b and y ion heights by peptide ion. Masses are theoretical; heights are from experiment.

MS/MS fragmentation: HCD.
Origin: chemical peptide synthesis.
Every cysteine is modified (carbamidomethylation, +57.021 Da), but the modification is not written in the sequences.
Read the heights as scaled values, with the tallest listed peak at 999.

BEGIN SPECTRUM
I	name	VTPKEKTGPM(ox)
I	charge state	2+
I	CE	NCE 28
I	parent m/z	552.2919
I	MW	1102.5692
#peak_mz	Relative intensity	ion
166.053	130	y1
201.123	70	b2
263.106	30	y2
403.707	20	y7 2+
452.234	999	y8 2+
502.758	110	y9 2+
678.313	60	y6
806.408	20	y7
903.460	140	y8
END SPECTRUM

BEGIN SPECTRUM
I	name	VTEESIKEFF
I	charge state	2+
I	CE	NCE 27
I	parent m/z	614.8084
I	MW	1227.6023
#peak_mz	Relative intensity	ion
166.086	999	y1
201.123	739	b2
313.155	310	y2
330.166	70	b3
385.708	20	y6 2+
442.197	30	y3
458.735	60	b8 2+
459.209	120	b4
514.750	40	y8 2+
546.241	50	b5
565.274	100	y9 2+
570.292	450	y4
659.325	50	b6
683.376	180	y5
770.408	380	y6
787.420	30	b7
899.451	400	y7
916.462	290	b8
1028.494	559	y8
1063.531	240	b9
1129.541	250	y9
END SPECTRUM

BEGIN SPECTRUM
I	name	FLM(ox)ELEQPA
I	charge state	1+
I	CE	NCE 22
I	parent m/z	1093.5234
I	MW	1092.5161
#peak_mz	Relative intensity	ion
315.166	40	y3
408.195	30	b3
537.238	80	b4
650.322	250	b5
779.364	310	b6
833.371	10	y7
907.423	999	b7
1004.476	40	b8
END SPECTRUM

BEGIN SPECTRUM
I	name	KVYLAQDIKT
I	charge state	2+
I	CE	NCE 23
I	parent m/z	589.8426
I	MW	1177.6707
#peak_mz	Relative intensity	ion
120.066	94	y1
228.171	226	b2
248.160	471	y2
361.245	811	y3
391.234	132	b3
409.724	57	b7 2+
476.271	57	y4
504.318	189	b4
530.313	207	b9 2+
575.355	113	b5
604.330	94	y5
675.367	245	y6
703.414	57	b6
788.451	170	y7
818.441	981	b7
931.525	999	b8
951.515	716	y8
1050.583	340	y9
1059.620	57	b9
END SPECTRUM

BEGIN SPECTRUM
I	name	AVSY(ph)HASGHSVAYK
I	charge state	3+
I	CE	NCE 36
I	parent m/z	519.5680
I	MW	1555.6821
#peak_mz	Relative intensity	ion
147.113	999	y1
171.113	500	b2
258.145	90	b3
310.176	589	y2
381.213	619	y3
495.695	190	b9 2+
528.765	430	y10 2+
539.211	649	b10 2+
567.314	380	y5
588.745	200	b11 2+
650.280	110	y11 2+
693.796	989	y12 2+
761.394	230	y7
848.426	260	y8
919.463	390	y9
1077.415	240	b10
END SPECTRUM